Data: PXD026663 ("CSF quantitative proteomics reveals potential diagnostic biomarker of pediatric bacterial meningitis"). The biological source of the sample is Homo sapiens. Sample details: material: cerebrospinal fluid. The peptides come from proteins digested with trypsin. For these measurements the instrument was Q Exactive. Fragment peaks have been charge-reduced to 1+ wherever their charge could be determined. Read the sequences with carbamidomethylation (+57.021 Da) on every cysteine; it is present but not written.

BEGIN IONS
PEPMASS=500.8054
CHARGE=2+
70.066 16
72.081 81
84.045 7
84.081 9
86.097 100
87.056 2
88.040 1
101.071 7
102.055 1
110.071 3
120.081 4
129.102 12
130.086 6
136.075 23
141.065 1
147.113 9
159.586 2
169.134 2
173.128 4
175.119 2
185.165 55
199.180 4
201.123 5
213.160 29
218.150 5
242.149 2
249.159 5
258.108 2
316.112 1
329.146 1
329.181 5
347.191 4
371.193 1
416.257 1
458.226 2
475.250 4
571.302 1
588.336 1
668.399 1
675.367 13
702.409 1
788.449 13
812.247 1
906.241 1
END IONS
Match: VLISLQEAK
How sure: 0.99
Modified residues: none
Theoretical neutral mass: 999.5964 Da
Precursor error: -0.2 ppm
Bonds covered: 7 of 8
Source protein: Complement C3 (C3, P01024)
Taxon: Homo sapiens
Peptide ends: one end was not made by the enzyme
Order not fixed by the main ion series: V1-L2
Explained peaks: 147.113: y1, 218.150: y2, 347.191: y3, 475.250: y4, 588.336: y5, 675.367: y6, 788.449: y7, 213.160: b2, 129.102: y1-H2O, 130.086: y1-NH3, 201.123: y2-NH3, 329.181: y3-H2O, 458.226: y4-NH3, 571.302: y5-NH3, 185.165: a2, 242.149: LQ internal, 258.108: QE internal, 329.146: QEA internal, 371.193: LQE internal, 72.081: imm. V, 84.045: imm. E-H2O, 84.081: imm. K-NH3, 86.097: imm. L/I, 101.071: imm. Q, 102.055: imm. E